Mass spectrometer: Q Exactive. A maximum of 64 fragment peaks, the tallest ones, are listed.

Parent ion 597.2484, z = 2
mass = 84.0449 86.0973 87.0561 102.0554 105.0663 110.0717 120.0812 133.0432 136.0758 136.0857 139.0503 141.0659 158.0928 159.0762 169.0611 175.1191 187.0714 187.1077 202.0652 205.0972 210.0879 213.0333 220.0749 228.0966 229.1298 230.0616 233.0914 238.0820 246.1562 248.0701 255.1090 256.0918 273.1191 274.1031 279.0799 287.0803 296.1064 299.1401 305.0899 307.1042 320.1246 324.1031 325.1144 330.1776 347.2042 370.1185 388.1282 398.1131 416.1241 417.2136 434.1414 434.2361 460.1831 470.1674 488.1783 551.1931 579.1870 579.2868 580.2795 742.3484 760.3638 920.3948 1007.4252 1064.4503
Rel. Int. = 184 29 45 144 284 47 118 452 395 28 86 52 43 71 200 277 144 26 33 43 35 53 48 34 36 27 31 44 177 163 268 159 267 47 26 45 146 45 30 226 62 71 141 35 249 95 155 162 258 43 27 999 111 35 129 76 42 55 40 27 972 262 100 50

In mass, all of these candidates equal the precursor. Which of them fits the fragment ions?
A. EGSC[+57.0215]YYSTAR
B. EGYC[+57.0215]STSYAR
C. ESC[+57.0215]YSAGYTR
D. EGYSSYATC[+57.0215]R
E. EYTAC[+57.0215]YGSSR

Best fit: A
A count of matched b and y ions gives 10 for A, 5 for B, 2 for C, 4 for D and 2 for E.

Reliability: 99%
Peak identities:
m/z 84.0449: imm(E-H2O)
m/z 102.0554: a1
m/z 133.0432: imm(C(cam))
m/z 136.0758: imm(Y)
m/z 158.0928: y1-NH3
m/z 159.0762: a2
m/z 169.0611: b2-H2O
m/z 175.1191: y1
m/z 187.0714: b2
m/z 220.0749: int. SC[+57.0215]-CO
m/z 229.1298: y2-NH3
m/z 230.0616: int. SC[+57.0215]-H2O
m/z 246.1562: y2
m/z 248.0701: int. SC[+57.0215]
m/z 256.0918: b3-H2O
m/z 274.1031: b3
m/z 287.0803: int. GSC[+57.0215]-H2O
m/z 296.1064: int. C[+57.0215]Y-CO
m/z 305.0899: int. GSC[+57.0215]
m/z 324.1031: int. C[+57.0215]Y
m/z 330.1776: y3-NH3
m/z 347.2042: y3
m/z 416.1241: b4-H2O
m/z 417.2136: y4-NH3
m/z 434.2361: y4
m/z 579.1870: b5-H2O
m/z 579.2868: y5-H2O
m/z 742.3484: y6-H2O
m/z 760.3638: y6
m/z 920.3948: y7
m/z 1007.4252: y8
m/z 1064.4503: y9